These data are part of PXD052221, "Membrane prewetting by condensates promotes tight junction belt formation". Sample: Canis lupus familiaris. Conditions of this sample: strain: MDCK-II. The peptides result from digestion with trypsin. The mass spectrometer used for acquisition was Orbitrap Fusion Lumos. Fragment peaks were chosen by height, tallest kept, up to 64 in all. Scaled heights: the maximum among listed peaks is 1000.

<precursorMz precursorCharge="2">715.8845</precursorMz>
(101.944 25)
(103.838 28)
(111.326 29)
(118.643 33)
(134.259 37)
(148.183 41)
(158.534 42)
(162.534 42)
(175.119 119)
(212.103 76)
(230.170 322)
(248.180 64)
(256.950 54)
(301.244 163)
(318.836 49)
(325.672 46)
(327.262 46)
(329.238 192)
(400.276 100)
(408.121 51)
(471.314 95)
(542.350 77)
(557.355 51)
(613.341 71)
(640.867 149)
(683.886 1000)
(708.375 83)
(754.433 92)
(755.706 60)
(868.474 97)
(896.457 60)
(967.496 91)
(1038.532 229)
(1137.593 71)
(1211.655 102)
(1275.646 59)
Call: [+229.1629]-VAAAM[+15.9949]ENPNLR
Certainty: high, 99%
Competing matches: none in contention
Modifications: a TMT 6/10/11-plex tag on the N-terminus and oxidation on M5
Elemental formula: C57[13C]4H104N17[15N]O19S
Precursor error: -0.4 ppm
Stretches of unproven order: M5-E6, N7-L10
Marked peaks:
175.119	y1
230.170	tag ion
301.244	a1
329.238	b1
400.276	b2
471.314	b3
542.350	b4
613.341	y5
683.886	precursor-CH4SO²⁺
754.433	b6-CH4SO
868.474	b7-CH4SO
896.457	y8-CH4SO
967.496	y9-CH4SO
1038.532	y10-CH4SO